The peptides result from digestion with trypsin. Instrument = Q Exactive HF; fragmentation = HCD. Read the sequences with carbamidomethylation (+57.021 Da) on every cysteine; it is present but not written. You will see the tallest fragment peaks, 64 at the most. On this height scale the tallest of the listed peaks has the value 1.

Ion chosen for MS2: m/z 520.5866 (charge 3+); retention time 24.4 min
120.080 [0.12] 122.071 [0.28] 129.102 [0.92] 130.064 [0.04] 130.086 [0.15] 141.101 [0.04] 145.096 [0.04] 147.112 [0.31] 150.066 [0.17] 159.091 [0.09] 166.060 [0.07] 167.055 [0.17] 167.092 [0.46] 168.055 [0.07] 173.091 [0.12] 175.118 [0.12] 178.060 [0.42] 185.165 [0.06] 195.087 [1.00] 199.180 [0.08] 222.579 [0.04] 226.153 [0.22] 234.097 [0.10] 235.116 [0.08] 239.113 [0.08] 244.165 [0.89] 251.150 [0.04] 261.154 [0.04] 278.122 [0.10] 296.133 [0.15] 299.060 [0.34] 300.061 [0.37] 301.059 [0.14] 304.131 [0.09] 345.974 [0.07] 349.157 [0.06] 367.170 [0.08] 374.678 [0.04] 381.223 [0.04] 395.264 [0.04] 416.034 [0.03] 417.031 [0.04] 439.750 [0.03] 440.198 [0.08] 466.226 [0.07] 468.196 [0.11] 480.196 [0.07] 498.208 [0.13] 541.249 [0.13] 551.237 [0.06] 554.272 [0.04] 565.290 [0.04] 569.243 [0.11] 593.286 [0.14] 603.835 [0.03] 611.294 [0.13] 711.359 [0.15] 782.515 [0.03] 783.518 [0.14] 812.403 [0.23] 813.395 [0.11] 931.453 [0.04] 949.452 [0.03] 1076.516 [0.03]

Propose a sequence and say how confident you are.
GHTAMLHTGSWHPK
Estimated confidence: 0.99
Lower-ranked matches: none close

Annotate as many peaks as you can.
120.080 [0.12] [?] 122.071 [0.28] [?] 129.102 [0.92] [y1-H2O] 130.064 [0.04] [?] 130.086 [0.15] [y1-NH3] 141.101 [0.04] [?] 145.096 [0.04] [int TA-CO] 147.112 [0.31] [y1] 150.066 [0.17] [?] 159.091 [0.09] [immonium W] 166.060 [0.07] [?] 167.055 [0.17] [?] 167.092 [0.46] [a2] 168.055 [0.07] [?] 173.091 [0.12] [int TA] 175.118 [0.12] [?] 178.060 [0.42] [?] 185.165 [0.06] [?] 195.087 [1.00] [b2] 199.180 [0.08] [?] 222.579 [0.04] [?] 226.153 [0.22] [y2-H2O] 234.097 [0.10] [?] 235.116 [0.08] [int HP] 239.113 [0.08] [int HT] 244.165 [0.89] [y2] 251.150 [0.04] [int LH] 261.154 [0.04] [?] 278.122 [0.10] [b3-H2O] 296.133 [0.15] [b3] 299.060 [0.34] [?] 300.061 [0.37] [?] 301.059 [0.14] [?] 304.131 [0.09] [int TAM] 345.974 [0.07] [?] 349.157 [0.06] [b4-H2O] 367.170 [0.08] [b4] 374.678 [0.04] [b7^2] 381.223 [0.04] [y3] 395.264 [0.04] [?] 416.034 [0.03] [?] 417.031 [0.04] [?] 439.750 [0.03] [?] 440.198 [0.08] [?] 466.226 [0.07] [y8-H2O^2] 468.196 [0.11] [int GSWH] 480.196 [0.07] [b5-H2O] 498.208 [0.13] [b5] 541.249 [0.13] [?] 551.237 [0.06] [?] 554.272 [0.04] [?] 565.290 [0.04] [?] 569.243 [0.11] [?] 593.286 [0.14] [b6-H2O] 603.835 [0.03] [?] 611.294 [0.13] [b6] 711.359 [0.15] [y6] 782.515 [0.03] [?] 783.518 [0.14] [?] 812.403 [0.23] [y7] 813.395 [0.11] [?] 931.453 [0.04] [y8-H2O] 949.452 [0.03] [y8] 1076.516 [0.03] [?]